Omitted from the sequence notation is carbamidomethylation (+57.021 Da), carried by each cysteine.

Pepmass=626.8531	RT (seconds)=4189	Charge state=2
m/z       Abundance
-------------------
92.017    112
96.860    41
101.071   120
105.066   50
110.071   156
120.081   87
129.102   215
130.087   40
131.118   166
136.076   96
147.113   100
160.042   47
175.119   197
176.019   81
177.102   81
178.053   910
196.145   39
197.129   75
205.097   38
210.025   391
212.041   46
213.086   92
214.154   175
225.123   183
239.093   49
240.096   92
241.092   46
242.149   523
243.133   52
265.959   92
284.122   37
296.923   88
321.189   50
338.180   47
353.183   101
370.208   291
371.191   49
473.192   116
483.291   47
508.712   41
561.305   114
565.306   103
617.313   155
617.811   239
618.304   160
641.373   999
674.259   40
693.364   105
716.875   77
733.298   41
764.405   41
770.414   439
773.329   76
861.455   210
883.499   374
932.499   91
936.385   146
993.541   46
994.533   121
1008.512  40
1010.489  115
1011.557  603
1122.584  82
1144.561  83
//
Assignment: IQQLEPAGIGAR
Est. probability: 90%
Alternatives: -
Modifications: none | Molecular formula: C54H93N17O17 | Intensity explained: 47% | Bond coverage: 5 of 11 | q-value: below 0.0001 | Source protein: RNA polymerase sigma-54 factor (rpoN, P49988) | Position in protein: 202-213 | Species: Pseudomonas aeruginosa | Neutral mass: 1251.692 Da
Peak assignments: 101.071 is Imm-Q; 175.119 is y1; 214.154 is a2; 225.123 is b2-NH3; 242.149 is b2; 243.133 is internal LE; 321.189 is y7++; 353.183 is b3-NH3; 370.208 is b3; 371.191 is internal QLE; 483.291 is b4; 561.305 is y11-H2O++; 641.373 is y7; 770.414 is y8; 883.499 is y9; 993.541 is y10-H2O; 994.533 is y10-NH3; 1011.557 is y10; 1122.584 is y11-NH3
Probable co-eluting peptide: SQHDQHPDAPAQAFATR/3 at m/z 626.30, with 565.306 is y5; 693.364 is y6; 733.298 is b6; 764.405 is y7; 861.455 is y8; 932.499 is y9

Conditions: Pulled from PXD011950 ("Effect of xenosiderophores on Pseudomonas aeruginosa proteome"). The sample analysed here came from Pseudomonas aeruginosa PAO1. Sample conditions: strain: PAO1; material: cell lysate; medium: iron-starvation medium. Digestion: trypsin. Instrument used: Q Exactive.